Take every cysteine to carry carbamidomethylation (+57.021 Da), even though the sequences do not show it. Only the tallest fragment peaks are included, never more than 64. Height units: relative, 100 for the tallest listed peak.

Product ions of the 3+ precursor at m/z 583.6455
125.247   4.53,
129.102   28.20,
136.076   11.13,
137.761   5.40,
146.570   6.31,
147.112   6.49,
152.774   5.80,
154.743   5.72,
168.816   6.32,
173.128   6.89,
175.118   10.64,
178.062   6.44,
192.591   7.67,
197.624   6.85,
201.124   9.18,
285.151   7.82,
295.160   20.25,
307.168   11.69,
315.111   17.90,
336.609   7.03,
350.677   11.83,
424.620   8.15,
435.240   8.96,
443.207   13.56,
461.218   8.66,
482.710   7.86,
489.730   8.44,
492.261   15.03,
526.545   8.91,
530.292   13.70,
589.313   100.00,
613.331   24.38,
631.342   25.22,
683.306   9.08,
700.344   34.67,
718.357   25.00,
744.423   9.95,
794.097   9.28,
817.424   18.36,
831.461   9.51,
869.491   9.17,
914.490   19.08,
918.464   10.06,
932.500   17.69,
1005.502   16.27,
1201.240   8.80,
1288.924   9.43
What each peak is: y1 147.112; y3 435.240; y4 492.261; y5 589.313; y5^2 295.160; y6 718.357; y7 817.424; y8 918.464; y9 1005.502; b5 530.292; b6 631.342; b7 744.423; b8 831.461; b9 932.500; y1-18 129.102; y6-18 700.344; y6-18^2 350.677; b3-18 285.151; b6-18 613.331; b6-18^2 307.168; b9-18 914.490; int. LS-28 173.128; int. LS 201.124; int. PGC 315.111; int. PGCK 443.207
What it could be:
  KSSVQTLSTVEPGCKK - 0.99
Modifications: only the fixed ones | Molecular formula: C73H129N21O26S | Mass error: +0.5 ppm | Bonds covered: 10 of 15 | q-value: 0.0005 | Neutral mass: 1747.915 Da

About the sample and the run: Digestion: trypsin. Measurements were performed with Orbitrap Fusion as the instrument.